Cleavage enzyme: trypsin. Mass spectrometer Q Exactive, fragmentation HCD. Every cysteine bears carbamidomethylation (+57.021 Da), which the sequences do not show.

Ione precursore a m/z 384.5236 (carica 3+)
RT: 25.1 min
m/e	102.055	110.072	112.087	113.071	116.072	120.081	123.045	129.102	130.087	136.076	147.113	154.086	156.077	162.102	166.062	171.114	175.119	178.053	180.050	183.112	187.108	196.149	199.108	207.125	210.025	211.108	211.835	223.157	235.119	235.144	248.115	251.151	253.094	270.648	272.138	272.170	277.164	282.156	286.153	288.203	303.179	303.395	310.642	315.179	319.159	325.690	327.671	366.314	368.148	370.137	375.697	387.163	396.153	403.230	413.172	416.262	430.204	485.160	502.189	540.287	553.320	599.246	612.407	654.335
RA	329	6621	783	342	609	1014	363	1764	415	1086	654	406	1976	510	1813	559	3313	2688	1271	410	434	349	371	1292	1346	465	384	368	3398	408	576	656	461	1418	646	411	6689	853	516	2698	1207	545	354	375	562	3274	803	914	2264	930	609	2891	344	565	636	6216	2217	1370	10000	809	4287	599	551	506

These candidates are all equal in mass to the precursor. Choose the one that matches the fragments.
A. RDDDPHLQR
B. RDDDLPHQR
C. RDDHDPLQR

Select A (RDDDPHLQR). b and y ions matched: 10 for A, 6 for B and 5 for C.

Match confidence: confident
Peak identities: immonium H = 110.072, immonium R-NH3 = 112.087, y1 = 175.119, int(PH-CO) = 207.125, int(HL-CO) = 223.157, int(PH) = 235.119, int(HL) = 251.151, b2 = 272.138, y4 2+ = 277.164, y2-NH3 = 286.153, y2 = 303.179, y5 2+ = 325.690, b3-NH3 = 370.137, b3 = 387.163, y3 = 416.262, b4-NH3 = 485.160, b4 = 502.189, y4 = 553.320, b5 = 599.246